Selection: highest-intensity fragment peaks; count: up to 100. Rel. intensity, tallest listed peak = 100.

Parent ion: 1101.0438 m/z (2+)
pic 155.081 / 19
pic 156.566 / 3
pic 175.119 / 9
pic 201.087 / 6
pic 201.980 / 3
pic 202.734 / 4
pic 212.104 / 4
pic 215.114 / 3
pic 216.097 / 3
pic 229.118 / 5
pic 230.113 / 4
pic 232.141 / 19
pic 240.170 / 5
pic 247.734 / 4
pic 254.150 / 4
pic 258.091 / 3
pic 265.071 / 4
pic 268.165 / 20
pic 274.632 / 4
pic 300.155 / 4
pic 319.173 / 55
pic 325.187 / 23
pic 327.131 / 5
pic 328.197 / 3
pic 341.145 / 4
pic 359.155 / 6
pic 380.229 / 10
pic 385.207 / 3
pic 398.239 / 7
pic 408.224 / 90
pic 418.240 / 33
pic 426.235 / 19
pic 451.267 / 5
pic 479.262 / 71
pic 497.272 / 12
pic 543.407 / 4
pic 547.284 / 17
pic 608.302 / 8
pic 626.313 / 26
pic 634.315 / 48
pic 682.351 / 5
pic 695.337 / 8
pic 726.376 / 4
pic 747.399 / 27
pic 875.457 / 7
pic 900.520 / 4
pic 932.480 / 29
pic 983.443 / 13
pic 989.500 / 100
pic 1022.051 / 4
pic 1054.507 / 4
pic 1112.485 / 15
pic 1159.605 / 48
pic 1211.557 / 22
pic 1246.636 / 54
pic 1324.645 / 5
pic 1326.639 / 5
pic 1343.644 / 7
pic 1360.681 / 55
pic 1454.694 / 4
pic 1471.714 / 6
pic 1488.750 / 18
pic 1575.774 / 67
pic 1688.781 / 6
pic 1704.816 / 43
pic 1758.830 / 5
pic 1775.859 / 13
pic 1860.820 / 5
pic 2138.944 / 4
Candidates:
1. (+26)-AGLGTAESQNSGLGGQLSEVSGR (good, 85%)
2. anything else (speculative, 15%)
Modified residues: an acetaldehyde adduct on the N-terminus | Calculated mass: 2200.0720 Da | Cleavages seen: 20 of 22 | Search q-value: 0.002 | Measured neutral mass: 2200.073 Da
Ion assignments: 175.119 y1, 232.141 y2, 319.173 y3, 418.240 y4, 547.284 y5, 634.315 y6, 747.399 y7, 875.457 y8, 932.480 y9, 989.500 y10, 1159.605 y12, 1246.636 y13, 1360.681 y14, 1488.750 y15, 1575.774 y16, 1704.816 y17, 1775.859 y18, 155.081 b2, 268.165 b3, 325.187 b4, 426.235 b5, 497.272 b6, 626.313 b7, 1326.639 b15, 1454.694 b16, 215.114 y2-NH3, 1343.644 y14-NH3, 1471.714 y15-NH3, 1758.830 y18-NH3, 408.224 b5-H2O, 479.262 b6-H2O, 608.302 b7-H2O, 695.337 b8-H2O, 240.170 a3, 398.239 a5, 201.087 internal AE, 212.104 internal GTA-H2O, 216.097 internal SQ, 229.118 internal EV, 230.113 internal GTA, 359.155 internal GTAE

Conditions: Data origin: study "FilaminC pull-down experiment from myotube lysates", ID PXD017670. The study's record names Homo sapiens and Mus musculus. Digest: trypsin. Instrument = Q Exactive. The peak lists were processed by MaxQuant, which moves fragments of known charge to their 1+ m/z.